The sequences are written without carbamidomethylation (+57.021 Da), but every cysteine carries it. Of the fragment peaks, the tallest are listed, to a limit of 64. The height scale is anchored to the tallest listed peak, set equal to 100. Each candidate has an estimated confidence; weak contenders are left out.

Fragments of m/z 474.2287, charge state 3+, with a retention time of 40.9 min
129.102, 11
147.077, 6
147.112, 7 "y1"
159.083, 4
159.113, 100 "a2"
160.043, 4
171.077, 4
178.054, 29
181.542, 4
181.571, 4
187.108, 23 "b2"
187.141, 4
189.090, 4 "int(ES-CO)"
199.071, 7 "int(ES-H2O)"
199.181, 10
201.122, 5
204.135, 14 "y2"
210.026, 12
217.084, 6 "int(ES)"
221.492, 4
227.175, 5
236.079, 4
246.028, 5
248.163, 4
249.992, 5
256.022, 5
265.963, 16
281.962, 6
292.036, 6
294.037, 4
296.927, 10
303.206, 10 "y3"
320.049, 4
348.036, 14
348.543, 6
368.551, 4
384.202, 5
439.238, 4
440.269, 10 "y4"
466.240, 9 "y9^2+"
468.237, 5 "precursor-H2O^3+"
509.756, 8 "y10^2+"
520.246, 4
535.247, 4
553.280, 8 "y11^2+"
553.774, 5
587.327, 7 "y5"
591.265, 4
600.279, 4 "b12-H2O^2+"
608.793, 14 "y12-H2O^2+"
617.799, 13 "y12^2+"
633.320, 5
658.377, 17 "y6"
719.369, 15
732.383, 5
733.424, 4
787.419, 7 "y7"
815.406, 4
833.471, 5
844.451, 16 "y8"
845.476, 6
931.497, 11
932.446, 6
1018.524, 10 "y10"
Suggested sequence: SVESSSGEAFHVGK (very high, 99%)
Mods: none
Formula: C60H93N17O23
Calculated mass: 1419.6630 Da
Mass error: +0.9 ppm
Bond coverage: 12 of 13
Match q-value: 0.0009
Source protein: Alpha-2-HS-glycoprotein (AHSG, P12763)
Protein's organism: Bos taurus

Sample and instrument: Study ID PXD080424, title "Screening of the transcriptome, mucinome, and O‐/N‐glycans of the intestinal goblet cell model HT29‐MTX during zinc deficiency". In terms of species, the sample is from Homo sapiens. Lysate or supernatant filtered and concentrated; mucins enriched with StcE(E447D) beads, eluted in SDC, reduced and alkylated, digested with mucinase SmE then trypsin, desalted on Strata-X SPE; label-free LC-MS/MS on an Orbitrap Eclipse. Digested with trypsin. Note that the data were acquired on Orbitrap Eclipse with HCD fragmentation.